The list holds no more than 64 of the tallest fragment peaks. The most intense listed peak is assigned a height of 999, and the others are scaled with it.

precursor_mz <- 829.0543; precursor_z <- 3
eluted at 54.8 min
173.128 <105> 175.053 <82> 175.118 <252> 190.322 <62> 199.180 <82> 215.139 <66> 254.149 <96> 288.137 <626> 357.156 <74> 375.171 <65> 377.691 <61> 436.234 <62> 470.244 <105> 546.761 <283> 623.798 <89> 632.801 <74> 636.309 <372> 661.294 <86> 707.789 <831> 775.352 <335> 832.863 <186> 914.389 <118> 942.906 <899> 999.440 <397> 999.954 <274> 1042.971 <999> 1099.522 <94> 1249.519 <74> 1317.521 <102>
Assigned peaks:
b2: 175.053
y1: 175.118
b3: 288.137
y3: 436.234
b5-H2O: 470.244
y9++: 546.761
y5: 636.309
y11++: 661.294
y13++: 775.352
y14++: 832.863
y15++: 914.389
y16++: 942.906
y17++: 999.440
y18++: 1042.971
y19++: 1099.522
Plausible peptides:
1. ACLISLGYDVENDRQGDAEFNR - 99%
Modifications: none
Theoretical neutral mass: 2484.1340 Da
Precursor error: +2.9 ppm
Intensity explained: 70%
Bonds covered: 13 of 21
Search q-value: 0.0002

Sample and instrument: Sample: Xenopus laevis. The proteins underwent trypsin digestion. Instrument: Q Exactive Plus.